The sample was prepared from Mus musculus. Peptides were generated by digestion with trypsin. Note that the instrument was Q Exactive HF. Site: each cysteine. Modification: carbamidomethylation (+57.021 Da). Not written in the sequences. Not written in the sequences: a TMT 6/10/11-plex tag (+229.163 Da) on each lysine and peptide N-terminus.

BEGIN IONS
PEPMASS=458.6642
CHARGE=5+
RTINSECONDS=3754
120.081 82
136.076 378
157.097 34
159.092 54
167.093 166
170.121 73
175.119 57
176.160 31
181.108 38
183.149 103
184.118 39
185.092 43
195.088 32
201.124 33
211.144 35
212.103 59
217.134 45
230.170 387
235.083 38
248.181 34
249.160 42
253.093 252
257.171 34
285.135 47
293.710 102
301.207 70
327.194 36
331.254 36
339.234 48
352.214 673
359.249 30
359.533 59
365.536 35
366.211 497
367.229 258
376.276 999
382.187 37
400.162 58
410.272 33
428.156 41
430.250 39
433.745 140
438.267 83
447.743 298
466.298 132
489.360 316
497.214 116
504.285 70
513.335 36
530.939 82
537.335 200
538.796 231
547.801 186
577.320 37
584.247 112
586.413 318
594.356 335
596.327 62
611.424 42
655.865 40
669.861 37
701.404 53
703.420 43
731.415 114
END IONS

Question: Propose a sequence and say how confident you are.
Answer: HVAGHYISPFHDIPLK
Probability correct: 99%

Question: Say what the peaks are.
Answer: 376.276 is y1, 489.360 is y2, 586.413 is y3, 293.710 is y3 2+, 367.229 is b1, 184.118 is b1 2+, 466.298 is b2, 537.335 is b3, 594.356 is b4, 731.415 is b5, 366.211 is b5 2+, 447.743 is b6 2+, 504.285 is b7 2+, 547.801 is b8 2+, 365.536 is b8 3+, 596.327 is b9 2+, 669.861 is b10 2+, 530.939 is b12 3+, 359.249 is y1-NH3, 538.796 is b8-H2O 2+, 339.234 is a1, 703.420 is a5, 157.097 is internal SP-CO, 167.093 is internal GH-CO, 183.149 is internal IP-CO, 185.092 is internal SP, 195.088 is internal GH, 201.124 is internal IS, 211.144 is internal IP, 253.093 is internal HD, 285.135 is internal FH, 382.187 is internal PFH, 400.162 is internal FHD, 497.214 is internal PFHD, 120.081 is imm. F, 136.076 is imm. Y, 230.170 is intact tag

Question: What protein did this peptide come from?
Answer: Inorganic pyrophosphatase 2, mitochondrial (Ppa2, Q91VM9), residues 49 to 64.

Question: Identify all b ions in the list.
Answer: b1, b2, b3, b4, b5, b6, b7, b8, b9, b10 and b12.